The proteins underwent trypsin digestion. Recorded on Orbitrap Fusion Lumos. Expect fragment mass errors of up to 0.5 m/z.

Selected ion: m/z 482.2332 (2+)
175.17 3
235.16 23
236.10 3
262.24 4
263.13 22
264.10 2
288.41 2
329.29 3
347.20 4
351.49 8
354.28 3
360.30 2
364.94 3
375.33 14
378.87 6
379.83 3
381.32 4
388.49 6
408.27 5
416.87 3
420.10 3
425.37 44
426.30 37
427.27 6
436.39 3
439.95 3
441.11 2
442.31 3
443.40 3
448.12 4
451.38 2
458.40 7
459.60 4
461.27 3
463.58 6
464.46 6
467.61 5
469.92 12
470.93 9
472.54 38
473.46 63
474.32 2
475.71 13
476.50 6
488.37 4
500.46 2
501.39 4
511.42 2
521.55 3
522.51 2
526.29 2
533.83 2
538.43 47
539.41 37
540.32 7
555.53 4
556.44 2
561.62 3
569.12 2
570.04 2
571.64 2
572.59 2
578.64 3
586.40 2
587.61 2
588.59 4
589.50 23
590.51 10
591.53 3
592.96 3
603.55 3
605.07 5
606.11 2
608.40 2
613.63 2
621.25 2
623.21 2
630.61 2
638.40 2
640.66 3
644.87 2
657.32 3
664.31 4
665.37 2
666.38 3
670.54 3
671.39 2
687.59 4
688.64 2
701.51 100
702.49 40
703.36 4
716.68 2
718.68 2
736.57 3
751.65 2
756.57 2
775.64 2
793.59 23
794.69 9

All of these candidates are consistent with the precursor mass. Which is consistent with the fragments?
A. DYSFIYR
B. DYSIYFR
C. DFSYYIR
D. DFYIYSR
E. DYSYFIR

D, which is DFYIYSR. A count of matched b and y ions gives 2 for A, 1 for B, 6 for C, 9 for D and 2 for E.

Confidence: probable, 95%
Ion assignments: 175.17: y1 | 235.16: a2 | 262.24: y2 | 263.13: b2 | 425.37: y3 | 473.46: p-H2O^2+ | 538.43: y4 | 701.51: y5